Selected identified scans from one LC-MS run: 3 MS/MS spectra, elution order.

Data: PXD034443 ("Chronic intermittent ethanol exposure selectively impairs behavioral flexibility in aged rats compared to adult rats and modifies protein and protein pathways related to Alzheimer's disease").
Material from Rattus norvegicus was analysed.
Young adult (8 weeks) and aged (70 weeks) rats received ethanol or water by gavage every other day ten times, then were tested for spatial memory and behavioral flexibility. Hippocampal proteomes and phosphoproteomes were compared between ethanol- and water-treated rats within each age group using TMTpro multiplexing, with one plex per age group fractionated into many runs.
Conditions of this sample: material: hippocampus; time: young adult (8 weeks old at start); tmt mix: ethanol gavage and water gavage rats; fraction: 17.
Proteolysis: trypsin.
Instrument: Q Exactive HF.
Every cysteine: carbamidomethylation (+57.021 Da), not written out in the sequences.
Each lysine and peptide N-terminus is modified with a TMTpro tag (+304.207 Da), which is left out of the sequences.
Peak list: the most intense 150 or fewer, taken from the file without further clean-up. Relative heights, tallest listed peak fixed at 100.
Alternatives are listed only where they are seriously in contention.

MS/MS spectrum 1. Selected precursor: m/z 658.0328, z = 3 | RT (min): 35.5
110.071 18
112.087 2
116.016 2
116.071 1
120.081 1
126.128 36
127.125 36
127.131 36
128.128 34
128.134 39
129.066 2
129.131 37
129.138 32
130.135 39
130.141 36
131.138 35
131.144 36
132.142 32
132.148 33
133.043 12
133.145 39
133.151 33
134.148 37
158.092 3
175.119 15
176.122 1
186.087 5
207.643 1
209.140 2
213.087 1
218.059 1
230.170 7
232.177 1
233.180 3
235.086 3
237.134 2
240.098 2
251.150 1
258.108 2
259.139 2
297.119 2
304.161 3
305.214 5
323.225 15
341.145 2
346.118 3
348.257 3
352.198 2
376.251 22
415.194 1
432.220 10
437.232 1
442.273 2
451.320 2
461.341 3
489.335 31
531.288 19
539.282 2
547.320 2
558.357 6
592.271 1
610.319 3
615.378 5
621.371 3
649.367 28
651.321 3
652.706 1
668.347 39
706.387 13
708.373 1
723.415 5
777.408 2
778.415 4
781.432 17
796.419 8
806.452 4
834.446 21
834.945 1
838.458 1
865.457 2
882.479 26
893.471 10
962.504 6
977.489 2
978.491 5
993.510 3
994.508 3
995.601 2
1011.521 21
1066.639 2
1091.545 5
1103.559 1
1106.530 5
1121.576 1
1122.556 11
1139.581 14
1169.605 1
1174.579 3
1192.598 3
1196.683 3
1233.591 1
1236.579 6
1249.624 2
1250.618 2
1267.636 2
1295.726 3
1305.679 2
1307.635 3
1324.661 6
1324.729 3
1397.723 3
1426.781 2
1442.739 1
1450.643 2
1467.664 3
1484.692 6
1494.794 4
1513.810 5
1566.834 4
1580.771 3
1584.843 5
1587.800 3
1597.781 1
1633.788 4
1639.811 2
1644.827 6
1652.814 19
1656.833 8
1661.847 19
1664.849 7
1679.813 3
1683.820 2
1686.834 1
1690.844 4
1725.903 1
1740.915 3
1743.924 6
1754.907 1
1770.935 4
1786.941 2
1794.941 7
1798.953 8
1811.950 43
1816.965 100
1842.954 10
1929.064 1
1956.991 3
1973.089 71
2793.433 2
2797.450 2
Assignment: KEEAEETSALTR [90%]
Explained intensity: 42%
Backbone bonds with an ion: 7 of 11
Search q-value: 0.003
Source protein: F-box only protein 4 (Fbxo4, A6KGC3)
Annotated peaks: immonium R-NH3 112.087 | reporter ion 126.128 | reporter ion 127.125 | reporter ion 127.131 | reporter ion 128.128 | reporter ion 128.134 | reporter ion 129.131 | reporter ion 129.138 | reporter ion 130.135 | reporter ion 130.141 | reporter ion 131.138 | reporter ion 131.144 | reporter ion 132.142 | reporter ion 132.148 | reporter ion 133.145 | reporter ion 133.151 | reporter ion 134.148 | y1-NH3 158.092 | y1 175.119 | y1 M+1 176.122 | y2-NH3 259.139 | tag ion 305.214 | y4-H2O 442.273 | y5 547.320 | y7 777.408 | y9 977.489 | b3 995.601 | b4 1066.639 | y10 1106.530 | b6 1324.729 | b8-H2O 1494.794
Probably co-isolated: AICGQQETLHVQER (3+, m/z 658.34): y2 304.161 | y3 432.220 | b2 489.335 | y4 531.288 | b3 649.367 | y5 668.347 | b4 706.387 | y6 781.432 | b5 834.446 | y7 882.479 | b6 962.504 | y8 1011.521 | b7 1091.545 | y9 1139.581 | b8 1192.598 | y10 1267.636 | b9 1305.679 | y11 1324.661 | b10 1442.739 | y12 1484.692 | y13 1597.781

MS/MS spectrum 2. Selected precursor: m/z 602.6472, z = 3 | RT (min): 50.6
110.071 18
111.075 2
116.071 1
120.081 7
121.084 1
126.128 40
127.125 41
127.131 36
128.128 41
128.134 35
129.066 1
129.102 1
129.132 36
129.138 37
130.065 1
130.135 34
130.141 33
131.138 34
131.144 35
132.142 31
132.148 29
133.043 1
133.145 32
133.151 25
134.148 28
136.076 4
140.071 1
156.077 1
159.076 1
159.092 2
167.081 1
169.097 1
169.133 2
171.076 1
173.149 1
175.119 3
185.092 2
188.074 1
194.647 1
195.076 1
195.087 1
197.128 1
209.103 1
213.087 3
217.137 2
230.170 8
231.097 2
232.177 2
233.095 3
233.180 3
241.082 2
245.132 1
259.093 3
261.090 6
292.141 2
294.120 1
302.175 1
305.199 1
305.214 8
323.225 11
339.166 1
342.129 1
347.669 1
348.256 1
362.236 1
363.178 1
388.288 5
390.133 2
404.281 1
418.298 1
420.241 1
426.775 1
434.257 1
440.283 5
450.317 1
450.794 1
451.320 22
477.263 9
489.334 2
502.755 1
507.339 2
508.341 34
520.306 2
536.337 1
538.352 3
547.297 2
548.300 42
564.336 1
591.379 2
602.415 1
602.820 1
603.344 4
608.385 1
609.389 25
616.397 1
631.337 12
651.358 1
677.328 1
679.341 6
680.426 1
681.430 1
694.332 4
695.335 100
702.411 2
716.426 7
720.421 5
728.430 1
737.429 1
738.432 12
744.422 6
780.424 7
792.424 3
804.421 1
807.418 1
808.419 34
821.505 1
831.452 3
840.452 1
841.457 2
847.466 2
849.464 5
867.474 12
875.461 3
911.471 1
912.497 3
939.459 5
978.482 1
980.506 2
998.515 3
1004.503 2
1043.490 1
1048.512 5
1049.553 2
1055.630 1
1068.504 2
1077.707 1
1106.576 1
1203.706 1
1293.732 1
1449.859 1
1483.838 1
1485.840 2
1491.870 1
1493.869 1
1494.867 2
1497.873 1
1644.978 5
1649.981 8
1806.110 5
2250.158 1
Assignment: GDAM[+15.9949]IMEETGK [99%]
Explained intensity: 82%
Backbone bonds with an ion: 10 of 10
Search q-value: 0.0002
Source protein: Proliferation-associated protein 2G4 (Pa2g4, Q6AYD3)
Annotated peaks: reporter ion 126.128 | reporter ion 127.125 | reporter ion 127.131 | reporter ion 128.128 | reporter ion 128.134 | reporter ion 129.132 | reporter ion 129.138 | reporter ion 130.135 | reporter ion 130.141 | reporter ion 131.138 | reporter ion 131.144 | reporter ion 132.142 | reporter ion 132.148 | reporter ion 133.145 | reporter ion 133.151 | reporter ion 134.148 | internal TG 159.076 | internal ET-H2O 213.087 | internal IM-CO 217.137 | internal ET 231.097 | internal ME-CO 233.095 | internal EE-H2O 241.082 | internal IM 245.132 | internal EE 259.093 | internal ME 261.090 | y3^2 305.199 | tag ion 305.214 | b1 362.236 | internal MEE 390.133 | y1 451.320 | b2 477.263 | y2 508.341 | a3 520.306 | y7-H2O^2 547.297 | b3 548.300 | y3-H2O 591.379 | y3 609.389 | b4-CH4SO 631.337 | b4-H2O 677.328 | b4 695.335 | y4-H2O 720.421 | y4 738.432 | b5-CH4SO 744.422 | a5 780.424 | b5 808.419 | y5-H2O 849.464 | y5 867.474 | b6-CH4SO 875.461 | b6 939.459 | y6-H2O 980.506 | y6 998.515 | b7-CH4SO 1004.503 | b7 1068.504

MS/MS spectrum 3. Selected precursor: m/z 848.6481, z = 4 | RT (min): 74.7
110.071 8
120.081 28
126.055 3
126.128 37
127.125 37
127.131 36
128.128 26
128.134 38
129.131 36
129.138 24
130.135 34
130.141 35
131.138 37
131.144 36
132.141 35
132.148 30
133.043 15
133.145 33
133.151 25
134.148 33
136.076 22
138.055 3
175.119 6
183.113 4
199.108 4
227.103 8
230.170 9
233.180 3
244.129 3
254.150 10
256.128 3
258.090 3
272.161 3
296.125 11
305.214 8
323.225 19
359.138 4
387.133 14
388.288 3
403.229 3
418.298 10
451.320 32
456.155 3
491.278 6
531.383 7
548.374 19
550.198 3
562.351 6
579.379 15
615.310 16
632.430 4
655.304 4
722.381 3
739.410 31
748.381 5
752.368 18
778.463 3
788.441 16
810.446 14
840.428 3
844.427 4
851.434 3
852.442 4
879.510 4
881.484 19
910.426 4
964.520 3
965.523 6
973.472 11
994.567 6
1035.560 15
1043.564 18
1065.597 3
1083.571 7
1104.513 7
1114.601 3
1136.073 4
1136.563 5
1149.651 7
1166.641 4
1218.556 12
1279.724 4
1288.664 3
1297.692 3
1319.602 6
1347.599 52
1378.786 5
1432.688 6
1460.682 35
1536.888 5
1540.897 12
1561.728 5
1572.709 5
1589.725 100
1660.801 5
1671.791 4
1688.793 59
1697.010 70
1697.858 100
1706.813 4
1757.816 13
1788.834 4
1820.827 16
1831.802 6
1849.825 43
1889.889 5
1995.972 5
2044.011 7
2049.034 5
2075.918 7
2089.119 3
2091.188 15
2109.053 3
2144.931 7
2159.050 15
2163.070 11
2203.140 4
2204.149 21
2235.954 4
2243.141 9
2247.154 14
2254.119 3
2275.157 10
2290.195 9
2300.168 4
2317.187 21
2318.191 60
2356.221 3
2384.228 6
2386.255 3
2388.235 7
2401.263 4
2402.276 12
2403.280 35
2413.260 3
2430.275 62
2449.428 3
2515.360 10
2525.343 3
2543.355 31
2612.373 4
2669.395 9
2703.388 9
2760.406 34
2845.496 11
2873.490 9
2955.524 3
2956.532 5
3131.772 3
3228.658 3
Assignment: ICEHEMNEIEVCPECYLAACQK [99%]
Explained intensity: 48%
Backbone bonds with an ion: 15 of 21
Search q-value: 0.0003
Source protein: Zinc finger, MYND-type containing 8 (Zmynd8, A0A8I5XZV4)
Annotated peaks: immonium H 110.071 | reporter ion 126.128 | reporter ion 127.125 | reporter ion 127.131 | reporter ion 128.128 | reporter ion 128.134 | reporter ion 129.131 | reporter ion 129.138 | reporter ion 130.135 | reporter ion 130.141 | reporter ion 131.138 | reporter ion 131.144 | reporter ion 132.141 | reporter ion 132.148 | immonium C(cam) 133.043 | reporter ion 133.145 | reporter ion 133.151 | reporter ion 134.148 | immonium Y 136.076 | tag ion 305.214 | internal CPE 387.133 | b1 418.298 | y1 451.320 | internal PECY 550.198 | y2-NH3 562.351 | y2 579.379 | y3-NH3 722.381 | y3 739.410 | y4 810.446 | b4 844.427 | y5 881.484 | b5 973.472 | y6 994.567 | b6 1104.513 | b7 1218.556 | a8 1319.602 | b8 1347.599 | a9 1432.688 | b9 1460.682 | a10 1561.728 | b10-NH3 1572.709 | b10 1589.725 | a11 1660.801 | b11 1688.793 | b12-NH3 1831.802